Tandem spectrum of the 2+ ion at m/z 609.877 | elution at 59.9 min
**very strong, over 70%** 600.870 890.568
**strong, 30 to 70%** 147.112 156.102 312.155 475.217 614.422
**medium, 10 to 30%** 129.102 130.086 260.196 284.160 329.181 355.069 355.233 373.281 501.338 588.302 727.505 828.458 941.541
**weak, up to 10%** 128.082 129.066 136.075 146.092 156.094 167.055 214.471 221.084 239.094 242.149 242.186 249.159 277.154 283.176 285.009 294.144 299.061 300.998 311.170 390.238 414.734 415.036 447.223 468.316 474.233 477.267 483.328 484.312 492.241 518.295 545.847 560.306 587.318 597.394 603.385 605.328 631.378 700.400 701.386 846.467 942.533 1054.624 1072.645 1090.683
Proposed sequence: QK[Lactyl]YILQLLK (90%)
Theoretical neutral mass: 1217.7384 Da | Intensity explained: 80% | Residues whose order the peaks leave open: none
Labelled peaks: 600.870 -> prec-H2O(2+) | 890.568 -> y7 | 312.155 -> b2-NH3 | 475.217 -> b3-NH3 | 614.422 -> y5 | 147.112 -> y1 | 727.505 -> y6 | 828.458 -> b6-H2O | 260.196 -> y2 | 501.338 -> y4 | 941.541 -> b7-H2O | 373.281 -> y3 | 355.233 -> ILQ internal | 329.181 -> b2 | 130.086 -> y1-NH3 | 129.102 -> y1-H2O | 588.302 -> b4-NH3 | 700.400 -> b5-H2O | 249.159 -> YI-CO internal | 242.149 -> LQ internal | 587.318 -> b4-H2O | 468.316 -> ILQL internal | 942.533 -> b7-NH3 | 414.734 -> b6-H2O(2+) | 1054.624 -> b8-H2O | 518.295 -> YILQ internal | 484.312 -> y4-NH3 | 311.170 -> b2-H2O | 1090.683 -> y8 | 474.233 -> b3-H2O | 277.154 -> YI internal | 605.328 -> b4 | 136.075 -> imm(Y) | 483.328 -> y4-H2O | 701.386 -> b5-NH3 | 390.238 -> YIL internal | 846.467 -> b6 | 242.186 -> y2-H2O | 492.241 -> b3 | 477.267 -> K[Lactyl]YI internal | 597.394 -> y5-NH3 | 545.847 -> y8(2+) | 1072.645 -> b8

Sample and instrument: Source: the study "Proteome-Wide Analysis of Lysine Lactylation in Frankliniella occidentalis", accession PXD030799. The biological source of the sample is Frankliniella sp. BIOUG14947-G11. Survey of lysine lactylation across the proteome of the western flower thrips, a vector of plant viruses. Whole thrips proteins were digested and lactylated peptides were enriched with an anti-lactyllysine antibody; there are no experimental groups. Conditions of this sample: material: whole insect; extract: anti-lactyllysine immunoaffinity enrichment. Proteins were proteolysed with trypsin. Acquisition: HCD on Q Exactive HF.